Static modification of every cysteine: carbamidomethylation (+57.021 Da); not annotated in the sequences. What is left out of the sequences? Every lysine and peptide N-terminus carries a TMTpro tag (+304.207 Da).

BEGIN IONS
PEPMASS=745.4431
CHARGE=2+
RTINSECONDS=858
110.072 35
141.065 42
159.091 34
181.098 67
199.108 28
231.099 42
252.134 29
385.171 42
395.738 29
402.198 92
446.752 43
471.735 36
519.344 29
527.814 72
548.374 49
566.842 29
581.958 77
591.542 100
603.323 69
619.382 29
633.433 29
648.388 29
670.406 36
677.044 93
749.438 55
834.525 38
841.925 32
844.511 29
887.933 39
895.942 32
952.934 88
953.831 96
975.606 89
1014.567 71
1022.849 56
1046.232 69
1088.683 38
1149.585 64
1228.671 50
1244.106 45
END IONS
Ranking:
1) TLETLLLPTAN [0.99]
Calculated monoisotopic mass: 1488.8724 Da
Share of listed intensity explained: 20%
Bond coverage: 5 of 10
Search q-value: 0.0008
Taxon: Homo sapiens
Measured neutral mass: 1488.872 Da
Peptide ends: one end was not made by the enzyme
Order not fixed by the main ion series: T1-L2, P8-N11
Assignments: 402.198 = y4 | 519.344 = b2 | 648.388 = b3 | 749.438 = b4 | 975.606 = b6 | 1088.683 = b7 | 385.171 = y4-NH3 | 844.511 = b5-H2O

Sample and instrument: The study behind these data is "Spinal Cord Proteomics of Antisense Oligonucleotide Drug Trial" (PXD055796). The origin of the sample is Homo sapiens. Sample details: run type: fraction series; material: spinal cord tissue; extract: high-pH reversed-phase peptide fraction; fraction: 05. Peptides were produced with trypsin as the protease. Instrument: Orbitrap Astral (fragmentation by HCD).